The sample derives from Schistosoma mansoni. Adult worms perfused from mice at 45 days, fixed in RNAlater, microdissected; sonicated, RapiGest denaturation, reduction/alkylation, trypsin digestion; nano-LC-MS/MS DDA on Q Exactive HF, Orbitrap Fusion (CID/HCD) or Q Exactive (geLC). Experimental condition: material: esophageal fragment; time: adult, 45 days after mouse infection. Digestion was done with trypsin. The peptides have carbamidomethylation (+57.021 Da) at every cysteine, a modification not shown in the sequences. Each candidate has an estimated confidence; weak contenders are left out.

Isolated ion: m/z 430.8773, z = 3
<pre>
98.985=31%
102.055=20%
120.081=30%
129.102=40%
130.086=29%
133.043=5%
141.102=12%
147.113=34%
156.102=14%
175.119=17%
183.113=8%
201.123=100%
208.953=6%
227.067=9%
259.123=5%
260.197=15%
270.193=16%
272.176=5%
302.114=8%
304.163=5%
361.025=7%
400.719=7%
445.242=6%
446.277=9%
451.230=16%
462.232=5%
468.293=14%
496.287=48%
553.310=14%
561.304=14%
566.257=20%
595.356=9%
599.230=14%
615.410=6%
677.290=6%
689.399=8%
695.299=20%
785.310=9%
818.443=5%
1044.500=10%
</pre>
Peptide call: DIEDEKDWIK
Posterior probability: 0.99
Mods: none
Molecular formula: C57H87N13O21
Theoretical neutral mass: 1289.6139 Da
Precursor error: -3.0 ppm
Intensity explained: 44%
Bonds covered: 6 of 9
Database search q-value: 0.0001
Protein match: Spectrin beta chain (A0A3Q0KNV9)
Residues whose order the peaks leave open: D1-D4
Peak labels:
- y1, 147.11
- y2, 260.20
- y3, 446.28
- y4, 561.30
- y5, 689.40
- y6, 818.44
- y1-H2O, 129.10
- y1-NH3, 130.09
- y6-H2O²⁺, 400.72
- y8-H2O, 1044.50
- a2, 201.12
- imm(E), 102.06
Likely also present: RLPEVEDFER, 3+, precursor 430.55. Ions: y1 175.12, b2 270.19, y2 304.16, y3 451.23, b4 496.29, y4 566.26, b5 595.36, y5 695.30